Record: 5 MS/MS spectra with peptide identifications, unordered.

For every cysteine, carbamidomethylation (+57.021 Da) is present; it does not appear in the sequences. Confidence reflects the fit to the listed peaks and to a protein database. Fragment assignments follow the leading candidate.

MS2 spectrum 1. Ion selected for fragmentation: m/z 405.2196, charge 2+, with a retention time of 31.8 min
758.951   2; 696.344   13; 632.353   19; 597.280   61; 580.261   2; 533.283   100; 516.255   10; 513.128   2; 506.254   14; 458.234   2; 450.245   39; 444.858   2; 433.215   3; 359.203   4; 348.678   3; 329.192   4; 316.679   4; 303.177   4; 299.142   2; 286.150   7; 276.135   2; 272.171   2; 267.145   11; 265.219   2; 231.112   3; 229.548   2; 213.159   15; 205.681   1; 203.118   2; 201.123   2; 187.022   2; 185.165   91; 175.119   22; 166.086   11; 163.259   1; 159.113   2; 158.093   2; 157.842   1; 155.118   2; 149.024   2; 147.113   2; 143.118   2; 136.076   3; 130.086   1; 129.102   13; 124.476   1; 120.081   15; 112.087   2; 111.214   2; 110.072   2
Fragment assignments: y1 +R 175.119 | y2 +Q 303.177 | y3 +F 450.245 | y4 +M(+15.99) 597.280 | y4++ 299.142 | y5 +V 696.344 | y5++ 348.678 | b2 +LV 213.159 | y1-NH3 158.093 | y2-NH3 286.150 | y3-NH3 433.215 | y4-CH4SO 533.283 | y4-CH4SO++ 267.145 | y5-CH4SO 632.353 | y5-CH4SO++ 316.679 | a2 185.165 | internal FQ 276.135 | R-NH3 immonium 112.087 | F immonium 120.081
Suggested sequence: LVM(+15.99)FQR
Probability correct: 99%
Not ruled out: none in contention
Calculated mass: 808.4265 Da
Cleavages seen: 5 of 5

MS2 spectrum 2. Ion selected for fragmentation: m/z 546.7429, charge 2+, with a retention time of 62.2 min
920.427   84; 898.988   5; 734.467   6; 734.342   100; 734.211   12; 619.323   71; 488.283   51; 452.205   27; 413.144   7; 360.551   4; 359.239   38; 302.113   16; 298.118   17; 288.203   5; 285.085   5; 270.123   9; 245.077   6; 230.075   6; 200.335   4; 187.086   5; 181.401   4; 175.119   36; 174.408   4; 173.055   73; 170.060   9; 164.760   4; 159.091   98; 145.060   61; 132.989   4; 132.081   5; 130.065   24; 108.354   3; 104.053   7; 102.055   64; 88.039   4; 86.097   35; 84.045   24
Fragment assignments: y1 +R 175.119 | y2 +L 288.203 | y3 +A 359.239 | y4 +E 488.283 | y5 +M 619.323 | y6 +D 734.342 | y7 +W 920.427 | b1 +(+43.01)-E 173.055 | y7-NH3++ 452.205 | a1 145.060 | internal WD 302.113 | E-H2O immonium 84.045 | L/I immonium 86.097 | D immonium 88.039 | E immonium 102.055 | M immonium 104.053 | W immonium 159.091
Suggested sequence: (+43.01)-EWDMEALR
Probability correct: 99%
Not ruled out: none in contention
Calculated mass: 1091.4706 Da
Cleavages seen: 7 of 7

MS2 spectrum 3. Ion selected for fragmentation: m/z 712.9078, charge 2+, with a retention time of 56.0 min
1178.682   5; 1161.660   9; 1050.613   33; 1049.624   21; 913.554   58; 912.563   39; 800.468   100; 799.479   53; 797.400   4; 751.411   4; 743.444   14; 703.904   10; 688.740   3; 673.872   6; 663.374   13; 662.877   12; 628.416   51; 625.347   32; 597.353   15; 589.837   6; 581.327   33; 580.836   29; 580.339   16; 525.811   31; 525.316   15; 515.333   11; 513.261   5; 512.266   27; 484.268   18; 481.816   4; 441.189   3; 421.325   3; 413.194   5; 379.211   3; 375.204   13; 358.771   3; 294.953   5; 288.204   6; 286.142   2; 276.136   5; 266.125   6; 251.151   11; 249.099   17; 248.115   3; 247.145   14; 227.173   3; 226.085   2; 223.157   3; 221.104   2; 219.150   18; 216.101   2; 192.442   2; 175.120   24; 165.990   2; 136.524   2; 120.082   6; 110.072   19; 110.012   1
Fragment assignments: y1 +R 175.120 | y2 +L 288.204 | y4 +QV 515.333 | y5 +L 628.416 | y6 +N(+0.98) 743.444 | y7 +G 800.468 | y8 +L 913.554 | y9 +H 1050.613 | y9++ 525.811 | y10 +Q 1178.682 | y10++ 589.837 | y11++ +F 663.374 | b2 +VF 247.145 | b3 +Q 375.204 | b4 +H 512.266 | b5 +L 625.347 | b7 +GN(+0.98) 797.400 | y10-NH3 1161.660 | y10-NH3++ 581.327 | a2 219.150 | a4 484.268 | a5 597.353 | prec-H2O++ 703.904 | internal HL-CO 223.157 | internal HL 251.151 | internal QH 266.125 | internal FQ 276.136 | internal LGN(+0.98) 286.142 | internal QHL 379.211 | internal FQH 413.194 | H immonium 110.072 | F immonium 120.082
Suggested sequence: VFQHLGN(+0.98)LQVLR
Probability correct: 99%
Not ruled out: none in contention
Calculated mass: 1423.7936 Da
Cleavages seen: 10 of 11

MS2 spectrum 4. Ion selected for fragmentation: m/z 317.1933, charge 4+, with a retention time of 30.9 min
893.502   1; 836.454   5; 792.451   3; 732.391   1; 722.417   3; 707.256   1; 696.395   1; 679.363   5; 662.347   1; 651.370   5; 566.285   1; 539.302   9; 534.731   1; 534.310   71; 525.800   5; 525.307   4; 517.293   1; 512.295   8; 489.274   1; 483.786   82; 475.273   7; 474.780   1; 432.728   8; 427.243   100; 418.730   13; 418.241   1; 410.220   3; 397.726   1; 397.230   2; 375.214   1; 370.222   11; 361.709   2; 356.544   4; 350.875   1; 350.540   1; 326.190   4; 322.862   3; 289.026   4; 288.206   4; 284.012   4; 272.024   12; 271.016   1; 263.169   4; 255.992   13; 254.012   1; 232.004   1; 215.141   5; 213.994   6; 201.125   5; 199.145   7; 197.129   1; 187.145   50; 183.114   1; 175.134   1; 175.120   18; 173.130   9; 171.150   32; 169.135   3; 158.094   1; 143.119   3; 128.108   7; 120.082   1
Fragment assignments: y1 +R 175.120 | y2 +L 288.206 | y4 +SH 512.295 | y6++ +AR 370.222 | y7++ +N 427.243 | y8++ +L 483.786 | y8+++ 322.862 | y9++ +T 534.310 | y9+++ 356.544 | b2 +VV 199.145 | y1-NH3 158.094 | y5-NH3 651.370 | y5-NH3++ 326.190 | y6-NH3 722.417 | y6-NH3++ 361.709 | y7-NH3 836.454 | y7-H2O++ 418.241 | y7-NH3++ 418.730 | y8-H2O++ 474.780 | y8-NH3++ 475.273 | y9-H2O++ 525.307 | y9-NH3++ 525.800 | a2 171.150 | internal VT-CO 173.130 | internal VT-H2O 183.114 | internal TL-CO 187.145 | internal TL-H2O 197.129 | internal VT 201.125 | internal TL 215.141
Suggested sequence: VVTLNARSHLR
Probability correct: 99%
Not ruled out: none in contention
Calculated mass: 1264.7364 Da
Cleavages seen: 7 of 10

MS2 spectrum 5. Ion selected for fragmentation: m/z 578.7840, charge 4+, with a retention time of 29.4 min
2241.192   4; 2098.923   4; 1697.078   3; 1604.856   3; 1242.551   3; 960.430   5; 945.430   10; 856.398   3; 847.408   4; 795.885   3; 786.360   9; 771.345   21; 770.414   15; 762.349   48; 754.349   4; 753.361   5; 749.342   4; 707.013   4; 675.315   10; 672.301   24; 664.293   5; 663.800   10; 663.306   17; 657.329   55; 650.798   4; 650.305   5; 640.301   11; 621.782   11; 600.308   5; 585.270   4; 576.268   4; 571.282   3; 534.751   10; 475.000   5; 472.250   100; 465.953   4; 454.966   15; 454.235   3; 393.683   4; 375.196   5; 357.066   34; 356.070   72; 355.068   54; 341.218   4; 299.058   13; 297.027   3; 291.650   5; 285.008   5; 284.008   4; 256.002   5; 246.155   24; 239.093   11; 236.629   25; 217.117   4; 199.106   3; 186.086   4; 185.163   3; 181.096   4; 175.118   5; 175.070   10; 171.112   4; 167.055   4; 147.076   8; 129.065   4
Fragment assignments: y1 +R 175.118 | y2 +A 246.155 | y3 +E 375.196 | y4 +P 472.250 | y4++ 236.629 | y5 +Q 600.308 | y6 +G 657.329 | y7 +L 770.414 | b2 +SS 175.070 | b9 960.430 | b12 +PGQ 1242.551 | b12++ 621.782 | b13++ +T 672.301 | b15++ +PT 771.345 | b17++ +LG 856.398 | b17+++ 571.282 | y4-H2O 454.235 | y5-H2O++ 291.650 | y6-NH3 640.301 | b13-H2O++ 663.306 | b13-NH3++ 663.800 | b15-H2O++ 762.349 | b17-H2O++ 847.408 | a2 147.076 | internal LG 171.112 | internal TP-H2O 181.096 | internal GQ 186.086 | internal TP 199.106
Suggested sequence: SSPVNNHHSPGQTPTLGQPEAR picked at isotope +1
Probability correct: 90%
Not ruled out: none in contention
Calculated mass: 2310.1101 Da
Cleavages seen: 11 of 21

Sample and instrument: The sample originates from Homo sapiens. Digestion: trypsin. Peptide fragmentation: HCD.